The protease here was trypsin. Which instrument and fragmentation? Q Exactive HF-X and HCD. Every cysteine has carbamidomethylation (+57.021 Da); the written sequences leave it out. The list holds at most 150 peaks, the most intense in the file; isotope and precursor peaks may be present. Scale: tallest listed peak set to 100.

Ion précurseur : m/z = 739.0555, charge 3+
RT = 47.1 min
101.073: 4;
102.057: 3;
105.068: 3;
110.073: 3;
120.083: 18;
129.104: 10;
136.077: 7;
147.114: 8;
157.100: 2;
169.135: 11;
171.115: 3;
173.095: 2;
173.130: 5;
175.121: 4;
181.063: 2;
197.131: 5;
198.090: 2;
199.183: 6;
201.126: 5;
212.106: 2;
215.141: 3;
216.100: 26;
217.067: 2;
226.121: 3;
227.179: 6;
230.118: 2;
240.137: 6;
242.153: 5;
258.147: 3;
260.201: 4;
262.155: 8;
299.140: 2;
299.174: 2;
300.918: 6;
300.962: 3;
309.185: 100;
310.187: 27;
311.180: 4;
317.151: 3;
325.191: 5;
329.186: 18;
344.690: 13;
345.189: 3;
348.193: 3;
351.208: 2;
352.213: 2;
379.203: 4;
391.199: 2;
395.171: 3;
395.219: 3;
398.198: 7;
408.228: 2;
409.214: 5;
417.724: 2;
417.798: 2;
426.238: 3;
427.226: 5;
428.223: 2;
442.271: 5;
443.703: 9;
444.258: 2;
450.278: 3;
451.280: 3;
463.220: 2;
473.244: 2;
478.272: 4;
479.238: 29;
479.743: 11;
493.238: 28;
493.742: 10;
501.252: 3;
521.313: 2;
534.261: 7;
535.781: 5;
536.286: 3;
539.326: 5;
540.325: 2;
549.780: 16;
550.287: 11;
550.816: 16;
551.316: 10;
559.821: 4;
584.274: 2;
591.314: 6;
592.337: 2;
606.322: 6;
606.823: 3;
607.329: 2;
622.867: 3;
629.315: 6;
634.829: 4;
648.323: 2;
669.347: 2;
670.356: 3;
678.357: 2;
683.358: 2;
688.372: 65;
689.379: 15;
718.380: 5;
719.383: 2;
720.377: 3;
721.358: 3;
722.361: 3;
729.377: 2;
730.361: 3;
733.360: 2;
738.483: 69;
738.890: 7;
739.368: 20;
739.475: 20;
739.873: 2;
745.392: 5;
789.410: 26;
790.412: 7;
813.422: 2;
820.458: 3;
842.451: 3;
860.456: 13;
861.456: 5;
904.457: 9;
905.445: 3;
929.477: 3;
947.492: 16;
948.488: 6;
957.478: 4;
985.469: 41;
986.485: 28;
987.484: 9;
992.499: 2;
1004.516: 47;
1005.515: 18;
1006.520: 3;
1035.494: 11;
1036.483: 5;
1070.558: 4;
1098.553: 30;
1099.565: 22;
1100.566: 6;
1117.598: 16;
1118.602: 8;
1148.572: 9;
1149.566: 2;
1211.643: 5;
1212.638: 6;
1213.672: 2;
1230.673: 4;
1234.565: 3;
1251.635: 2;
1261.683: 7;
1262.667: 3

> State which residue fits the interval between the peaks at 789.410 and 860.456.
Gap of 71.046 observed, consistent with residue mass 71.037 for alanine (A).

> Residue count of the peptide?
The peptide has 20 residues.

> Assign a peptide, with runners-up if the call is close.
SLYHQCPVILGSATPSLESR
Confidence in the match: 0.99
Could also be: -

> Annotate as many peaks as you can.
y6 (688.372), y10 (1004.516), b8 (985.469), b9 (1098.553), b8++ (493.238), y7 (789.410), b9 iso1 (1099.565), y10 iso1 (1005.515), y9 (947.492), b9++ (549.780), y11 (1117.598), y6 iso1 (689.379), y6++ (344.690), y8 (860.456), b9++ iso1 (550.287), int(PV-CO) (169.135), b8++ iso1 (493.742), b7++ (443.703), b17-NH3++ (904.457), y11 iso1 (1118.602), y2 (262.155), y7 iso1 (790.412), imm(Y) (136.077), b9 iso2 (1100.566), int(IL-CO) (199.183), b5 (629.315), y9 iso1 (948.488), b10++ (606.322), y5 (591.314), int(IL) (227.179), b10 iso1 (1212.638), int(LGS-H2O) (240.137), y8 iso1 (861.456), a2 (173.130), b10 (1211.643), int(PV) (197.131), b2 (201.126), int(PSLE) (427.226), y1 (175.121), b11++ (634.829), y12 (1230.673), a8 (957.478), a9 (1070.558), imm(Q) (101.073), int(LG) (171.115), y7++ (395.219), int(GSAT) (317.151), b10++ iso1 (606.823), y10 iso2 (1006.520), y8-H2O (842.451), int(LGS) (258.147), imm(H) (110.073), b4 (501.252), y6++ iso1 (345.189), y9-H2O (929.477), imm(E) (102.057), b6++ (395.171), y6-H2O (670.356), int(AT) (173.095), y12-NH3 (1213.672), b11-NH3 (1251.635), b10++ iso2 (607.329), y3 (391.199), b12-H2O++ (669.347), b12++ (678.357)
Likely co-fragmented peptide: SQLLMDAAIADNSK (2+), giving y1 (147.114), b2 (216.100), b3 (329.186), y3 (348.193), b4 (442.271), y4 (463.220), y5 (534.261), y7 (718.380), y10 (1035.494), y11 (1148.572)